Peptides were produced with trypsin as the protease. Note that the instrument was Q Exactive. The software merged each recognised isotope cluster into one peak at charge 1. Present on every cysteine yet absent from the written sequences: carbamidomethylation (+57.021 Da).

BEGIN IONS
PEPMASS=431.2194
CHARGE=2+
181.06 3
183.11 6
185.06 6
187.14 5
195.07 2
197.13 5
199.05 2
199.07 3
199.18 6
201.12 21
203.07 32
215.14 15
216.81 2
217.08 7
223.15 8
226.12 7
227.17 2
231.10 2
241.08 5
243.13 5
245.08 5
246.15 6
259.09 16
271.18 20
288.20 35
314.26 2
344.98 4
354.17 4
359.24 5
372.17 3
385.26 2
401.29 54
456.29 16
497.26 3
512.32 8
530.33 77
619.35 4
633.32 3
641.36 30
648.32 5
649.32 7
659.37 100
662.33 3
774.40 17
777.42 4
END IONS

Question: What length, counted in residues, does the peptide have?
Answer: It has 7 residues.

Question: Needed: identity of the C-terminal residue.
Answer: R, arginine.

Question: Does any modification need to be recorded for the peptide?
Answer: No modification to report.

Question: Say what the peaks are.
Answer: y2 (288.20), y3 (401.29), y4 (530.33), y5 (659.37), b2 (203.07), y2-NH3 (271.18), y4-H2O (512.32), y5-H2O (641.36), b2-H2O (185.06), int LL-CO (199.18), int EL-CO (215.14), int SE (217.08), int LL (227.17), int EE-CO (231.10), int EE-H2O (241.08), int EL (243.13), int EE (259.09)

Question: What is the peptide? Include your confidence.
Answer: DSEELLR (fairly confident)

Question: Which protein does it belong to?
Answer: Storkhead-box protein 1 (STOX1, Q6ZVD7), residues 690 to 696.

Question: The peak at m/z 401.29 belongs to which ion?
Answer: The peak at m/z 401.29 comes from y3, that is, the last 3 residues (LLR), charge 1+.